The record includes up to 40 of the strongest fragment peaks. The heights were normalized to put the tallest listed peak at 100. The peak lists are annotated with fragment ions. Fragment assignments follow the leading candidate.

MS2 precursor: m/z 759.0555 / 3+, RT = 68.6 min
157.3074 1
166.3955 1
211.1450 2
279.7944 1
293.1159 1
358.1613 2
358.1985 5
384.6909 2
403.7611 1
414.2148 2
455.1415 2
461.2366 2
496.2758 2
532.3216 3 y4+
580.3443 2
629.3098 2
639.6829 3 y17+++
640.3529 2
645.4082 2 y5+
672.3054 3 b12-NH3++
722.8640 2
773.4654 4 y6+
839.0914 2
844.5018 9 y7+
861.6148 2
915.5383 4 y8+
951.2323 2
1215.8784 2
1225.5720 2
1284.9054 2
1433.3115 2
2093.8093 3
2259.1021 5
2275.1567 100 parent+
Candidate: NEDLRSWTAADTAAQITQRK - highly likely
Mods: none
Calculated monoisotopic mass: 2274.1353 Da
Precursor error: +4.1 ppm
Bond coverage: 6 of 19
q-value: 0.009
Measured neutral mass: 2274.145 Da
Stretches of unproven order: N1-D3, L4-T12, T17-K20

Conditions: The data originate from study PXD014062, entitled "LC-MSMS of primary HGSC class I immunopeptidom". Organism(s): Homo sapiens. Sample conditions: material: ovarian tumor tissue; clinical group: high-grade serous ovarian carcinoma; extract: MHC class I immunoprecipitated peptides (W6/32). Protease treatment was omitted before the peptides were measured. Spectrometer: Q Exactive HF.